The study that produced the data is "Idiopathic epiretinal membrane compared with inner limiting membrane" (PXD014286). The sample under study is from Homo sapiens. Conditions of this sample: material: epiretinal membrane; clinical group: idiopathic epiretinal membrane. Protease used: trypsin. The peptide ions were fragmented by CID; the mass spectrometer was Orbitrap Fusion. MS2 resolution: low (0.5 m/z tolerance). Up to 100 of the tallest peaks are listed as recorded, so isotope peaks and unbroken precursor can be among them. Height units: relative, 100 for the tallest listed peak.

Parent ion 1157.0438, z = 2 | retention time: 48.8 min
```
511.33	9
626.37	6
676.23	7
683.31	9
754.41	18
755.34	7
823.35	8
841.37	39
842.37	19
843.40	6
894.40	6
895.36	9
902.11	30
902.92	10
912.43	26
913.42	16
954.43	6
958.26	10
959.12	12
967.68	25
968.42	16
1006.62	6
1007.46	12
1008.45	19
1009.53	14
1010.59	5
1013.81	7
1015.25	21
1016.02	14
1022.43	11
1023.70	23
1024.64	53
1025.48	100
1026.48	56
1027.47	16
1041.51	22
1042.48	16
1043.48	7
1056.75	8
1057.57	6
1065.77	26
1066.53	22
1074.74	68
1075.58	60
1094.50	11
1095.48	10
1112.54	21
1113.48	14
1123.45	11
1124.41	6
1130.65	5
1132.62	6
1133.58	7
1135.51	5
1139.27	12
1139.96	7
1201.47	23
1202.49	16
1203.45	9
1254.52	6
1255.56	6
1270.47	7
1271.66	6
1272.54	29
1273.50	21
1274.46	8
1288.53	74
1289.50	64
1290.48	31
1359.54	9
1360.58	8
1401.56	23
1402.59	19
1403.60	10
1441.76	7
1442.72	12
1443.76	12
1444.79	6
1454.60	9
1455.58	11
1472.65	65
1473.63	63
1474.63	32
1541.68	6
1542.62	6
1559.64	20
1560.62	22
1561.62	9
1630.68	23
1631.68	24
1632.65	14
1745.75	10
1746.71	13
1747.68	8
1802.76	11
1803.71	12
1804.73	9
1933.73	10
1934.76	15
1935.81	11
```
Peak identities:
* 683.31 = y6
* 954.43 = y9
* 1041.51 = y10
* 1201.47 = y11
* 1288.53 = y12
* 1401.56 = y13
* 1472.65 = y14
* 1559.64 = y15
* 626.37 = b6
* 912.43 = b9
* 1025.48 = b10
* 1112.54 = b11
* 1272.54 = b12
* 1359.54 = b13
* 1630.68 = b16
* 1745.75 = b17
* 1933.73 = b19
* 1270.47 = y12-H2O
* 894.40 = b9-H2O
* 895.36 = b9-NH3
* 1007.46 = b10-H2O
* 1008.45 = b10-NH3
* 1094.50 = b11-H2O
* 1254.52 = b12-H2O
* 1255.56 = b12-NH3
* 511.33 = b5 or y4
* 754.41 = b7 or y7
* 841.37 = y8 or b8
* 1454.60 = y14-H2O or b14-H2O
* 1802.76 = y17 or b18
* 913.42 = b9 iso1
* 1009.53 = b10-NH3 iso1
* 1026.48 = b10 iso1
* 1042.48 = y10 iso1
* 1113.48 = b11 iso1
* 1202.49 = y11 iso1
* 1271.66 = y12-H2O iso1
* 1273.50 = b12 iso1
* 1289.50 = y12 iso1
* 1360.58 = b13 iso1
* 1402.59 = y13 iso1
* 1473.63 = y14 iso1
* 1560.62 = y15 iso1
* 1631.68 = b16 iso1
* 1746.71 = b17 iso1
* 1934.76 = b19 iso1
Suggested sequence: LPSNVDQSALSC[+57.0215]SLSADGMLTF - 99%
Mods: carbamidomethylation on C12; Calculated mass: 2312.0664 Da; Bond coverage: 11 of 21; Protein's organism: Homo sapiens; Precursor neutral mass: 2312.073 Da; Order not shown by the fragments: L1-D6, L14-A16, G18-M19, L20-F22